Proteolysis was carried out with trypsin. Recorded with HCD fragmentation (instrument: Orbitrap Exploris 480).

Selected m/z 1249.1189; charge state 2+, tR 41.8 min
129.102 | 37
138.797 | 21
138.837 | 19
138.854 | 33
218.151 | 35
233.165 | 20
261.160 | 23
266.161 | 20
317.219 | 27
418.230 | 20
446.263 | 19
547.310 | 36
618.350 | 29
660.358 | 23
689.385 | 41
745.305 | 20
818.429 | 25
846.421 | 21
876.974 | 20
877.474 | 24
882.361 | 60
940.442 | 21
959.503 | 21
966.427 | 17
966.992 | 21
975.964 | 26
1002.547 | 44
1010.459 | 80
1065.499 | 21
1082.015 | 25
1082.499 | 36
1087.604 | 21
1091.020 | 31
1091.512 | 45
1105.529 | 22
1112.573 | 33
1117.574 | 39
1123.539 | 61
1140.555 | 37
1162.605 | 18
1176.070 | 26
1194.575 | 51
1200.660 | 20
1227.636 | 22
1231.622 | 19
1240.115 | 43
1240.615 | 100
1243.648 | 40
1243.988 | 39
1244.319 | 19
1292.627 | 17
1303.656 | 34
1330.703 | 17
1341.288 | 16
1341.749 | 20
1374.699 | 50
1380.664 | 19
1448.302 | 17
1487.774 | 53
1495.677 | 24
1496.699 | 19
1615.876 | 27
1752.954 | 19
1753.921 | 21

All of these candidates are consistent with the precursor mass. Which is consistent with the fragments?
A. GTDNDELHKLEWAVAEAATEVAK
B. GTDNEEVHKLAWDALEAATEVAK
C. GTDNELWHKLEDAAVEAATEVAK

Candidate B. Series b and y, matched ions: 22 for A, 28 for B and 15 for C.

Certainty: high, 99%
Peak assignments:
* 129.10 = y1-18
* 218.15 = y2
* 266.16 = internal HK
* 317.22 = y3
* 446.26 = y4
* 547.31 = y5
* 618.35 = y6
* 689.39 = y7
* 745.31 = b7
* 818.43 = y8
* 876.97 = y16(2+)
* 877.47 = y16(2+) 13C
* 882.36 = b8
* 940.44 = b17(2+)
* 975.96 = b18(2+)
* 1002.55 = y10
* 1010.46 = b9
* 1082.02 = b20-18(2+)
* 1082.50 = b20-17(2+)
* 1091.02 = b20(2+)
* 1105.53 = b10-18
* 1112.57 = y20(2+)
* 1117.57 = y11
* 1123.54 = b10
* 1140.56 = b21(2+)
* 1176.07 = b22(2+)
* 1194.58 = b11
* 1240.12 = precursor-18(2+)
* 1240.62 = precursor-17(2+)
* 1303.66 = y12
* 1374.70 = y13
* 1380.66 = b12
* 1487.77 = y14
* 1495.68 = b13
* 1615.88 = y15
* 1752.95 = y16
Looks chimeric with: FLMDESKDVNINIGEKVSVLNAEIKLADIEAEAK, charge 3, m/z 1249.33; its peaks: b2 261.16, y4 418.23, y6 660.36, y8 846.42, y9 959.50, b8 966.43, b9 1065.50, y10 1087.60, b11 1292.63